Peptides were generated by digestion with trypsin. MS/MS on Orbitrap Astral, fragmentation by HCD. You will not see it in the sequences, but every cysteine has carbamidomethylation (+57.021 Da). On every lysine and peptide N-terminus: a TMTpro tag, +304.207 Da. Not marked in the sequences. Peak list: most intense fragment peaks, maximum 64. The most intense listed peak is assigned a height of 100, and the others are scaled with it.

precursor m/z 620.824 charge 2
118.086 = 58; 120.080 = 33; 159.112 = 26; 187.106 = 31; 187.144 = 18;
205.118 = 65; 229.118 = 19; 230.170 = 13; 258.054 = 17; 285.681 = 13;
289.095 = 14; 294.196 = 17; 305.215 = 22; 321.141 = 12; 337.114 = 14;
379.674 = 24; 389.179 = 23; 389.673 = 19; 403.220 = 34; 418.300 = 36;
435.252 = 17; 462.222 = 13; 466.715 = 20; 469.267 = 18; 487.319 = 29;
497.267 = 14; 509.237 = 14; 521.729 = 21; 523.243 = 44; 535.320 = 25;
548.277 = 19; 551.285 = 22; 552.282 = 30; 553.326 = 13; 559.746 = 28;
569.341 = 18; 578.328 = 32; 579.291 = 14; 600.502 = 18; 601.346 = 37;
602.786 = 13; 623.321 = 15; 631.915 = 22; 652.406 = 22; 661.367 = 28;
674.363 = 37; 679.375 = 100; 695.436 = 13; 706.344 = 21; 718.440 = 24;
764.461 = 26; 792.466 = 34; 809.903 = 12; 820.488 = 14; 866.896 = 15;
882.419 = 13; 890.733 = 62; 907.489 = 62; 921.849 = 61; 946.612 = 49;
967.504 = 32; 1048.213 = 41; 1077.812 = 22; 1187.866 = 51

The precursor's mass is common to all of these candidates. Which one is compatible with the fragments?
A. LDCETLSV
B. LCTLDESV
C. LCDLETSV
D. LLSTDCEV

Choose B, LCTLDESV. Matches among the b and y ions: 3 for A, 7 for B, 4 for C and 2 for D.

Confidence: 99%
Assignments: 679.375 b3, 205.118 y2, 907.489 b5, 118.086 y1, 418.300 b1, 792.466 b4, 578.328 b2, 187.106 y2-H2O, 661.367 b3-H2O, 764.461 a4, 305.215 cleaved tag